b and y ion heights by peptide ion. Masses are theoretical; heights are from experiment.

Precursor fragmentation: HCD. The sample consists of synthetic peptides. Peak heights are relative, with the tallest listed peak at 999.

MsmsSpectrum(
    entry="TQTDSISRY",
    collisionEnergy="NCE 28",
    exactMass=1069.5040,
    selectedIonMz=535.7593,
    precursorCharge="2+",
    mz=[182.081,230.114,331.161,338.182,370.682,421.206,425.214,445.222,446.188,485.235,533.220,538.298,625.330,646.304,733.336,740.357,841.405,889.437,969.464],
    y=[16,806,79,30,2,7,176,33,22,33,10,85,228,3,1,253,999,3,11],
    assignment=["y1","b2","b3","y2","y6²⁺","y7²⁺","y3","b8²⁺","b4","y8²⁺","b5","y4","y5","b6","b7","y6","y7","b8","y8"]
)

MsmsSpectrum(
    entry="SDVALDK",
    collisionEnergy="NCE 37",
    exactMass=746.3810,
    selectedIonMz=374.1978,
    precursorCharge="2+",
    mz=[147.113,203.066,262.140,302.135,375.224,446.261,545.329,660.356],
    y=[527,323,999,42,334,406,119,27],
    assignment=["y1","b2","y2","b3","y3","y4","y5","y6"]
)

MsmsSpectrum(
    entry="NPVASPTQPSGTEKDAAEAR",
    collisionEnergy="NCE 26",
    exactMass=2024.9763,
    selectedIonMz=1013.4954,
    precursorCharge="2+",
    mz=[175.119,212.103,246.156,311.171,375.199,382.208,469.241,517.273,632.300,667.341,779.379,795.400,822.895,858.413,907.948,956.474,1231.591,1509.718,1557.750,1644.782,1715.819],
    y=[49,175,204,355,50,507,580,345,61,50,834,544,664,470,467,487,999,169,543,232,144],
    assignment=["y1","b2","y2","b3","y3","b4","b5","y5","y6","b7","y15²⁺","b8","y16²⁺","y17²⁺","y18²⁺","y19²⁺","y12","b15","y15","y16","y17"]
)

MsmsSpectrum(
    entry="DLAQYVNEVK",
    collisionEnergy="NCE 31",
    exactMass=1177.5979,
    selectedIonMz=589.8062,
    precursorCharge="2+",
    mz=[147.113,229.118,246.181,294.671,300.155,375.224,376.203,428.214,440.232,475.751,489.267,588.335,591.277,690.346,751.398,804.389,879.457,950.494],
    y=[99,999,151,10,235,60,4,64,25,14,304,362,45,8,890,22,348,591],
    assignment=["y1","b2","y2","y5²⁺","b3","y3","y6²⁺","b4","y7²⁺","y8²⁺","y4","y5","b5","b6","y6","b7","y7","y8"]
)

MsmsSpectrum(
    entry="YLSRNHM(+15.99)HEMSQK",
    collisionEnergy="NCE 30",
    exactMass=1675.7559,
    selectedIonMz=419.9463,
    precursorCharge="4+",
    mz=[147.113,275.171,277.155,362.203,380.176,453.694,459.716,467.543,468.205,493.244,505.238,528.246,592.767,622.286,759.345],
    y=[420,47,52,193,312,145,52,856,187,262,999,59,66,338,203],
    assignment=["y1","y2","b2","y3","y6²⁺","y7²⁺","b7²⁺","y11³⁺","b11³⁺","y4","y12³⁺","b8²⁺","b9²⁺","y5","y6"]
)

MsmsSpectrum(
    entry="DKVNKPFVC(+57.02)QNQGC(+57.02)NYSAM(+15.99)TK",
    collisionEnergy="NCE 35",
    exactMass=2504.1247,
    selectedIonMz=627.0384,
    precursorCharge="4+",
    mz=[147.113,228.134,244.129,248.160,343.198,395.196,444.224,457.241,464.766,466.233,505.917,544.781,553.265,585.336,608.811,665.832,716.328,729.862,758.372,830.371,895.409,928.525],
    y=[942,48,388,265,176,188,73,149,136,423,99,136,999,154,184,257,303,65,81,276,81,99],
    assignment=["y1","b6³⁺","b2","y2","b3","y3","b11³⁺","b4","b8²⁺","y4","b13³⁺","b9²⁺","y5","b5","b10²⁺","b11²⁺","y6","b12²⁺","b13²⁺","y7","b15²⁺","b8"]
)

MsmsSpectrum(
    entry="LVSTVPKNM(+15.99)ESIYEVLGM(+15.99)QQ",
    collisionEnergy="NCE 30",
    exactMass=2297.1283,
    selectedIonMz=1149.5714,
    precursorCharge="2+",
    mz=[147.076,213.160,275.135,300.192,401.239,422.170,479.192,500.308,592.276,601.808,691.344,739.882,804.403,820.387,983.450,1076.537,1115.577,1202.609,1315.693,1607.799,1706.867,1798.835],
    y=[86,528,999,73,287,459,532,240,523,63,234,65,126,53,97,43,104,65,155,112,53,60],
    assignment=["y1","b2","y2","b3","b4","y3","y4","b5","y5","b11²⁺","y6","b13²⁺","b14²⁺","y7","y8","b19²⁺","b10","b11","b12","b14","b15","y15"]
)

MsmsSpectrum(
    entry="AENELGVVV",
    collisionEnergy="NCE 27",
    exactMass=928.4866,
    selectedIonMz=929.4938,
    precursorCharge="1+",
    mz=[201.087,217.155,315.130,444.173,486.329,557.257,614.278,615.371,713.346,812.415],
    y=[46,66,161,437,91,336,445,47,999,443],
    assignment=["b2","y2","b3","b4","y5","b5","b6","y6","b7","b8"]
)

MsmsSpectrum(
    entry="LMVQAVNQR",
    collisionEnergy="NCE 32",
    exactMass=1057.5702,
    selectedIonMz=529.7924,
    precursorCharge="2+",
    mz=[175.119,245.132,303.178,344.200,358.196,417.220,516.289,587.326,715.385,814.453,945.493],
    y=[232,794,65,107,53,226,316,984,999,978,160],
    assignment=["y1","b2","y2","b3","y6²⁺","y3","y4","y5","y6","y7","y8"]
)

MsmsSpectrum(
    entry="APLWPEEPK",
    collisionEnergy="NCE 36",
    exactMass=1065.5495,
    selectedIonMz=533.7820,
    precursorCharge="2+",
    mz=[147.113,169.097,244.166,282.181,373.208,393.195,468.261,498.263,502.251,599.304,694.356,785.383,823.398,898.467,995.520],
    y=[47,339,501,166,73,18,72,67,46,999,5,459,12,181,22],
    assignment=["y1","b2","y2","b3","y3","y6²⁺","b4","y8²⁺","y4","y5","b6","y6","b7","y7","y8"]
)

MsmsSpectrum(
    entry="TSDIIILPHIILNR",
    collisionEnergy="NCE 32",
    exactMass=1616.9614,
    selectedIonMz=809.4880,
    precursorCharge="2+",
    mz=[175.119,189.087,289.162,304.114,402.246,417.198,431.767,488.309,515.330,530.282,544.851,601.393,628.414,643.366,657.935,715.448,756.450,765.473,862.526,975.610,990.562,1088.694,1201.778,1216.730,1314.862,1329.814,1429.889],
    y=[25,27,18,414,36,375,110,26,56,310,17,24,44,115,11,4,14,46,999,356,6,393,190,3,11,3,10],
    assignment=["y1","b2","y2","b3","y3","b4","y7²⁺","y8²⁺","y4","b5","y9²⁺","y10²⁺","y5","b6","y11²⁺","y12²⁺","b7","y6","y7","y8","b9","y9","y10","b11","y11","b12","y12"]
)

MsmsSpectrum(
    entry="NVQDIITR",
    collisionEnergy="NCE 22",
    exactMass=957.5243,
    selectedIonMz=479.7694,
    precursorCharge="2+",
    mz=[175.119,214.119,251.671,276.167,342.177,373.214,389.251,422.748,457.204,502.335,570.288,617.362,683.372,745.420,784.420,844.489],
    y=[31,496,2,84,88,125,124,130,48,97,29,309,9,999,4,9],
    assignment=["y1","b2","y4²⁺","y2","b3","y6²⁺","y3","y7²⁺","b4","y4","b5","y5","b6","y6","b7","y7"]
)